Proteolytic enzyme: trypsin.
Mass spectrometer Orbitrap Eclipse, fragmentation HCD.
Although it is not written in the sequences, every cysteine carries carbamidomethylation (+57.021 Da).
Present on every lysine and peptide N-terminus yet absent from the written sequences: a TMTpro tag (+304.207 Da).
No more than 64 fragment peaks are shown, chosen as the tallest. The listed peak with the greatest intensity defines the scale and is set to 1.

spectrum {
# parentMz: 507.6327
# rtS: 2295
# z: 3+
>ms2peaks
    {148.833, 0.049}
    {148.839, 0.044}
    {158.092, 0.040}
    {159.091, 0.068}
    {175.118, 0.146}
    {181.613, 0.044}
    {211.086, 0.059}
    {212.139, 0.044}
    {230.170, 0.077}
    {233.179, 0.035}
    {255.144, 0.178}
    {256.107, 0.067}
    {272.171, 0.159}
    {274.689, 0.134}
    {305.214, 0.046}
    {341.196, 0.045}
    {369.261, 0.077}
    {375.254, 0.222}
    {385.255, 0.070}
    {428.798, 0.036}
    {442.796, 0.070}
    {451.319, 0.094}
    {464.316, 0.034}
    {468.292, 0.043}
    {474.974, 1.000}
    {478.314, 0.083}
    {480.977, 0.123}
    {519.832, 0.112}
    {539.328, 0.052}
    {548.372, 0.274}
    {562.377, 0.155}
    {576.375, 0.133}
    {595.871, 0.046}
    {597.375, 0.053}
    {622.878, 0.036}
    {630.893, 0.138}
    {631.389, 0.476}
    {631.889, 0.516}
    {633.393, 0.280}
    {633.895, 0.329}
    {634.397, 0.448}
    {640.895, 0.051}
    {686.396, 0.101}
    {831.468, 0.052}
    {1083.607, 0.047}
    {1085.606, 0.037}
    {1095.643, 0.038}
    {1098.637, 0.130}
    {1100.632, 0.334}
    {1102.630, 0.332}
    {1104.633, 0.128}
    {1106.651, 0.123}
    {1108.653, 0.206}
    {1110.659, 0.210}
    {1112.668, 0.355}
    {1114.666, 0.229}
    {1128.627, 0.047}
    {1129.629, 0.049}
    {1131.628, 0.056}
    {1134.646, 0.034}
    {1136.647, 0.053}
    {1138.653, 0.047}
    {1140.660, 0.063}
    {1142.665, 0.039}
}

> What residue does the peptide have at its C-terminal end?
R, that is, arginine.

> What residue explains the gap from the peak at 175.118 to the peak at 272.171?
Here the gap is 97.053, a match for proline (P) with its residue mass of 97.053.

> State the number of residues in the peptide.
A total of 7 residues.

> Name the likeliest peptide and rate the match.
KFAT(ph)LPR, probability 0.99

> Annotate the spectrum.
175.118 y1
272.171 y2
385.255 y3
369.261 b1++
442.796 b2++
478.314 b3++
158.092 y1-NH3
255.144 y2-NH3
468.292 y4-H3PO4
539.328 y5-H3PO4
686.396 y6-H3PO4
519.832 b4-H3PO4++
576.375 b5-H3PO4++
474.974 prec-H3PO4+++
305.214 intact tag

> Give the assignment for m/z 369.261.
What appears at m/z 369.261 is b1++, namely the first residue (K), charge 2+.

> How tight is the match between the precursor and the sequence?
A theoretical m/z of 507.6330 puts the error at -0.7 ppm.

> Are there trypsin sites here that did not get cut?
Missed after K1; count 1.